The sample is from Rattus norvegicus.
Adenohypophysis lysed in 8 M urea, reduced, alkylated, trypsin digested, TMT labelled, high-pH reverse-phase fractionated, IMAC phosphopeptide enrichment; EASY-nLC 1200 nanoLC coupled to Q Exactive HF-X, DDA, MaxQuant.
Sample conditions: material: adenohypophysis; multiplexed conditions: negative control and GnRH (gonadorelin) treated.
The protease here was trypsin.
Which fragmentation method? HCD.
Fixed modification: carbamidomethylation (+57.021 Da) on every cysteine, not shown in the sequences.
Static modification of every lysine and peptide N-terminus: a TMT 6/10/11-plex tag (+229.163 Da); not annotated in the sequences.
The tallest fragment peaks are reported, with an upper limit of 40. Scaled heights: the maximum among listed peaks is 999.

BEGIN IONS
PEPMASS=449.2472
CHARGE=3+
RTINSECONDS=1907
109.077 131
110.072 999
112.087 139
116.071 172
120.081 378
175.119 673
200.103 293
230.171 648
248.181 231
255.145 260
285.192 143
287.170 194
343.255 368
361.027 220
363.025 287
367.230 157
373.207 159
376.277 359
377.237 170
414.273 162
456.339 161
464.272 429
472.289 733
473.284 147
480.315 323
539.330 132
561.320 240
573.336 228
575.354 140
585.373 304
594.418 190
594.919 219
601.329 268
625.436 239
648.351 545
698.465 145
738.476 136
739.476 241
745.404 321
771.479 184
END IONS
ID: FSHPSLCLR (confidence 0.99)
Modifications: only the fixed ones
Formula: C57[13C]4H97N16[15N]O15S
Theoretical neutral mass: 1344.7175 Da
Mass error: +1.7 ppm
Share of listed intensity explained: 45%
Precursor neutral mass: 1344.720 Da
Fragment matches: 110.07 is H immonium, 112.09 is R-NH3 immonium, 120.08 is F immonium, 175.12 is y1, 230.17 is intact tag, 373.21 is y6^2+, 377.24 is b1, 464.27 is b2, 561.32 is y4, 573.34 is a3, 601.33 is b3, 648.35 is y5, 745.40 is y6